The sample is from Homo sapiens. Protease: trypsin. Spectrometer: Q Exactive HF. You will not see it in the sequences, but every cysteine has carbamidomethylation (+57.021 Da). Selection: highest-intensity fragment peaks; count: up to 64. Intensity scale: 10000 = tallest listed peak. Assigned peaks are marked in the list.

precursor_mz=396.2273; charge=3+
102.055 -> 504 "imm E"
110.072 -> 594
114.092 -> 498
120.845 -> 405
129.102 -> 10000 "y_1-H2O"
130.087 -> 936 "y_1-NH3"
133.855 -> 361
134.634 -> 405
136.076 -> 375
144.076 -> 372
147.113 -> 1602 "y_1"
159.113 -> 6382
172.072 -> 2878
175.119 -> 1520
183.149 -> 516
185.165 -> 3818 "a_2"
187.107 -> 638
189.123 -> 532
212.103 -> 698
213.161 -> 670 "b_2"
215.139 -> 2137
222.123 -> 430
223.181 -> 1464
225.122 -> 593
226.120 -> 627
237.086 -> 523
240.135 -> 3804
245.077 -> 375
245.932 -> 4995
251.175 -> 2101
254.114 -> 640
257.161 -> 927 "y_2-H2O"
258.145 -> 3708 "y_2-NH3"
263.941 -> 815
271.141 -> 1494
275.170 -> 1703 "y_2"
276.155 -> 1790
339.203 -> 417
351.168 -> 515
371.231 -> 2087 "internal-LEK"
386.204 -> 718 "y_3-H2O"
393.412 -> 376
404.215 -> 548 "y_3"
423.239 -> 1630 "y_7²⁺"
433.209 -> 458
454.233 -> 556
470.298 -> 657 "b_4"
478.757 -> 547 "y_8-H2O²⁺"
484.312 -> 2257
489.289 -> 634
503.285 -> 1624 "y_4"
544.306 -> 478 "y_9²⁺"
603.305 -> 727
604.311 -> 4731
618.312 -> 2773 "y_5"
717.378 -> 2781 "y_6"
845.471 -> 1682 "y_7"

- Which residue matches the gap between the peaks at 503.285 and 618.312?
  The peaks are 115.027 apart, matching aspartate (D) with residue mass 115.027.

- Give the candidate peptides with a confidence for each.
  VLEKVDVEQK
Confidence in the match: 0.99
Could also be: -